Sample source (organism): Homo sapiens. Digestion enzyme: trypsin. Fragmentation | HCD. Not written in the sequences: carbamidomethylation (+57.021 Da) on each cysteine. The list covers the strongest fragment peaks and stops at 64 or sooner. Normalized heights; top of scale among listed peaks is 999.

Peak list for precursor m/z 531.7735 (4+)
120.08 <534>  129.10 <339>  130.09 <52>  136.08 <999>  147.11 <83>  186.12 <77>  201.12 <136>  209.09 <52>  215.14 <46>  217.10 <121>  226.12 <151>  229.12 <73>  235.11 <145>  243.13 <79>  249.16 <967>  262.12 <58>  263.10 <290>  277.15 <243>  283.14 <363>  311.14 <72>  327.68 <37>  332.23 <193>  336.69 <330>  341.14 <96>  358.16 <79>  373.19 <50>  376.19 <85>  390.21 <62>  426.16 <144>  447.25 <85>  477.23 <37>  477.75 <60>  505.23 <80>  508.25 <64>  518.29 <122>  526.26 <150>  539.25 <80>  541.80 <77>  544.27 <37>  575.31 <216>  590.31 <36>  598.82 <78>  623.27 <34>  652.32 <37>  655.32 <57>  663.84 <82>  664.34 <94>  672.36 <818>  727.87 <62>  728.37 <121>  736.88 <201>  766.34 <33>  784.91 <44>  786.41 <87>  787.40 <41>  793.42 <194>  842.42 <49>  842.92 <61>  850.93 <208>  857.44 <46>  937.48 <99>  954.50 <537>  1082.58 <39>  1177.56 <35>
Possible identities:
1. LYFDLEFNKPANPGADGKK	confident
Calculated monoisotopic mass: 2123.0688 Da
Explained intensity: 92%
Organism: Homo sapiens
Fragment ions: Imm-Y 136.08; a2 249.16; y7 672.36; y10 954.50; Imm-F 120.08; int(YF-CO) 283.14; y1-H2O 129.10; y7++ 336.69; int(FD) 263.10; b2 277.15; y6 575.31; y16++ 850.93; y14++ 736.88; y15++ 793.42; y3 332.23; int(PGA) 226.12; int(PGADGK) 526.26; int(FD-CO) 235.11; int(YFD) 426.16; int(DL-CO) 201.12; y5 518.29; y14-NH3++ 728.37; y10-NH3 937.48; int(PGAD) 341.14; y8 786.41; int(FDL) 376.19; y4 447.25; y1 147.11; y13-NH3++ 663.84; int(FDLE) 505.23; b4 539.25; int(DLE) 358.16; y12++ 598.82; y11++ 541.80; int(GK) 186.12; int(DL) 229.12; int(YF) 311.14; int(PANPGA) 508.25; y14-H2O++ 727.87; y16-NH3++ M+1 842.92; y10++ 477.75; int(FN) 262.12; y1-NH3 130.09; y16-NH3++ 842.42; y9 857.44; y15-NH3++ 784.91; y11 1082.58; y7-H2O++ 327.68; y12-NH3++ 590.31